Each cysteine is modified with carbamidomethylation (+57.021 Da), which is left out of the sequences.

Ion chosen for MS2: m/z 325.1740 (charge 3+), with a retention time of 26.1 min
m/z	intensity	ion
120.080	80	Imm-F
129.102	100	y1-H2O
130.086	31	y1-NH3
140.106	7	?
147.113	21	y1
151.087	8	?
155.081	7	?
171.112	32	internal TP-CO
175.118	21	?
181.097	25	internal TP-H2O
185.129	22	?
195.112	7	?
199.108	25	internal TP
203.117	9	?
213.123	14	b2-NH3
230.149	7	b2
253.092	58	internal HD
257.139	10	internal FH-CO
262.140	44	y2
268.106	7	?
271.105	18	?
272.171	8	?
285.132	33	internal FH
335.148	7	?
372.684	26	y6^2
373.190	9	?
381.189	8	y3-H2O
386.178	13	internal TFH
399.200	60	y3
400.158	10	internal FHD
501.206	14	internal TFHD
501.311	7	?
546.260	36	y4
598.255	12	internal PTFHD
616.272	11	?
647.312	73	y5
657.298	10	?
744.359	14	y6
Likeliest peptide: KTPTFHDK (prob. 99%)
Molecular formula: C44H68N12O13; Monoisotopic mass: 972.5029 Da; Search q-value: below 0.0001; Organism: Rattus norvegicus

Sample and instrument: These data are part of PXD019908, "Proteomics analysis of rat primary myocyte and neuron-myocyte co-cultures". The sample was obtained from Rattus norvegicus. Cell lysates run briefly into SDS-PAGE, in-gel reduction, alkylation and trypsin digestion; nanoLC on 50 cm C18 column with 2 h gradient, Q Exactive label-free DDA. Peptides were generated by digestion with trypsin. The spectra were recorded on Q Exactive.